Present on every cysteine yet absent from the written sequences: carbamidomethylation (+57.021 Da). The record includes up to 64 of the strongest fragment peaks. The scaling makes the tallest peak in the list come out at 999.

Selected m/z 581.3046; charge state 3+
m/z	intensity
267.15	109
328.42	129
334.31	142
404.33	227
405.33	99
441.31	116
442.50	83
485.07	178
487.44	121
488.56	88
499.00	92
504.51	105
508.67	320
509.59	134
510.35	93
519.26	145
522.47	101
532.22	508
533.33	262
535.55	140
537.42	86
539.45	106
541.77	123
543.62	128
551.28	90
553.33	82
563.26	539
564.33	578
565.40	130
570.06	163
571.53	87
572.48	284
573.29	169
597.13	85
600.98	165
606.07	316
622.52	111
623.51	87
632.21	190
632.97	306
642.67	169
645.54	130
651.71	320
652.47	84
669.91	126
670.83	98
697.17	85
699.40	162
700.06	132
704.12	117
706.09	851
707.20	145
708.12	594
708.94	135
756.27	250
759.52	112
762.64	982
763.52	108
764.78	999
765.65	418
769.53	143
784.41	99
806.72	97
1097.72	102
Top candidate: DVILTNLAEQLQNN[Deamidated]R
Probability: 65%
Other candidates: DVILTNLAEQLQN[Deamidated]NR (30%)
From protein: HECT domain E3 ubiquitin protein ligase 4 (Hectd4, E9Q2E4)
Protein positions: 812-826
Marked peaks (first sequence): {"764.78": "y13^2+", "708.12": "y12^2+", "532.22": "y4", "651.71": "y11^2+", "606.07": "b11^2+", "404.33": "y3", "600.98": "y10^2+", "769.53": "b7", "669.91": "b12^2+", "487.44": "y8^2+", "441.31": "b4", "1097.72": "b10", "784.41": "b14^2+"}

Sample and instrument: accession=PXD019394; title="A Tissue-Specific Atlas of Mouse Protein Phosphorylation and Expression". The biological material was derived from Mus musculus. Conditions of this sample: run type: fraction series; material: brain; extract: whole proteome, in-gel tryptic digest; fraction: 1. Proteins were proteolysed with trypsin. The fragmentation method was CID, and the measurements were made on LTQ Orbitrap. Fragment tolerance: 0.5 m/z.